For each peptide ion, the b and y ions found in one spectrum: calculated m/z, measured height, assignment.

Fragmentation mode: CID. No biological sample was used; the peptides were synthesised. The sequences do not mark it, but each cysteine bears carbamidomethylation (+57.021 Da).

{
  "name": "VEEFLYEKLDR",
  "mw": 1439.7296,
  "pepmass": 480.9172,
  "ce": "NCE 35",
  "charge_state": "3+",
  "productMz": [229.118, 358.161, 412.219, 468.761, 542.295, 606.817, 671.338],
  "abundance": [120, 10, 20, 40, 140, 999, 230],
  "label": ["b2", "b3", "y6^2", "y7^2", "y8^2", "y9^2", "y10^2"]
}

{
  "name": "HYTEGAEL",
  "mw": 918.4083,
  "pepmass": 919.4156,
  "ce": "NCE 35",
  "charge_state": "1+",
  "productMz": [301.130, 402.177, 518.246, 531.220, 588.241, 619.293, 659.278, 782.357, 788.321],
  "abundance": [150, 70, 20, 140, 70, 240, 549, 90, 999],
  "label": ["b2", "b3", "y5", "b4", "b5", "y6", "b6", "y7", "b7"]
}

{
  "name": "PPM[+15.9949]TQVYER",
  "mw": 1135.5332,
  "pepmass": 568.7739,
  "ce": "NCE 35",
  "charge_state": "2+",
  "productMz": [175.119, 195.113, 304.162, 342.148, 443.196, 467.225, 471.721, 520.247, 670.323, 694.352, 795.400, 833.386, 942.435, 962.429, 1039.488],
  "abundance": [60, 20, 20, 20, 20, 80, 40, 999, 50, 70, 150, 30, 70, 90, 70],
  "label": ["y1", "b2", "y2", "b3", "b4", "y3", "y7^2", "y8^2", "b6", "y5", "y6", "b7", "y7", "b8", "y8"]
}

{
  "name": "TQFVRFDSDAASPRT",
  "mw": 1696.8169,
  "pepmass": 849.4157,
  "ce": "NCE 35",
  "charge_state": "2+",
  "productMz": [373.219, 377.182, 460.251, 531.289, 584.275, 602.326, 611.794, 632.352, 661.328, 717.353, 734.863, 779.420, 789.887, 798.892, 804.385, 894.447, 919.412, 981.479, 1066.480, 1096.506, 1167.543, 1238.580, 1325.612],
  "abundance": [50, 30, 30, 30, 40, 839, 10, 50, 30, 30, 50, 30, 529, 879, 480, 539, 50, 20, 120, 999, 30, 70, 110],
  "label": ["y3", "b3", "y4", "y5", "b10^2", "y6", "y11^2", "b5", "y12^2", "y7", "y13^2", "b6", "b14^2", "y14^2", "y8", "b7", "y9", "b8", "y10", "b9", "b10", "b11", "b12"]
}

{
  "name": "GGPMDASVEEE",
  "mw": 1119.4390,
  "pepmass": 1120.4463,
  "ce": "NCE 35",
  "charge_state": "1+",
  "productMz": [406.146, 458.170, 505.214, 529.208, 592.246, 616.240, 663.283, 715.308, 778.310, 844.351, 973.393, 1006.403, 1063.425],
  "abundance": [40, 90, 30, 140, 90, 100, 140, 470, 80, 549, 999, 380, 30],
  "label": ["y3", "b5", "y4", "b6", "y5", "b7", "y6", "b8", "y7", "b9", "b10", "y9", "y10"]
}

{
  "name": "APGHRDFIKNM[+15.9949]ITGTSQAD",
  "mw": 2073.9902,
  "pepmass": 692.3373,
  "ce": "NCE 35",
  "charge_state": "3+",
  "productMz": [205.082, 420.173, 447.733, 511.780, 519.279, 568.802, 578.242, 591.277, 634.306, 642.319, 647.819, 679.289, 698.861, 749.385, 778.867, 781.374, 792.373, 828.420, 871.936, 894.458, 925.447, 935.965, 939.409, 953.957, 971.484, 1136.596],
  "abundance": [10, 20, 30, 30, 10, 70, 40, 10, 80, 330, 999, 60, 20, 120, 50, 20, 20, 190, 150, 20, 10, 689, 20, 50, 100, 10],
  "label": ["y2", "y4", "b8^2", "b9^2", "b5", "b10^2", "y6", "y11^2", "b6", "b11^2", "y12^2", "y7", "b12^2", "b13^2", "y14^2", "b7", "y8", "b15^2", "b16^2", "b8", "y16^2", "b17^2", "y9", "y17^2", "b18^2", "b10"]
}

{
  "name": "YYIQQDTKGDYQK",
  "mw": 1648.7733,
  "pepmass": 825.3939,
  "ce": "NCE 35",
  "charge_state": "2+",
  "productMz": [275.171, 327.134, 369.693, 420.217, 438.235, 440.218, 541.759, 553.262, 568.277, 605.789, 606.780, 610.283, 662.331, 688.312, 696.335, 738.378, 743.862, 752.341, 811.362, 839.426, 912.410, 954.453, 1040.505, 1082.511, 1097.526, 1210.570, 1212.553, 1323.654, 1375.616, 1486.717, 1503.675],
  "abundance": [80, 509, 40, 40, 539, 180, 40, 100, 120, 230, 70, 629, 959, 50, 240, 290, 470, 140, 350, 749, 130, 789, 150, 659, 70, 410, 999, 290, 230, 20, 240],
  "label": ["y2", "b2", "y6^2", "y7^2", "y3", "b3", "y9^2", "y4", "b4", "y10^2", "b10^2", "y5", "y11^2", "b11^2", "b5", "y6", "y12^2", "b12^2", "b6", "y7", "b7", "y8", "b8", "y9", "b9", "y10", "b10", "y11", "b11", "y12", "b12"]
}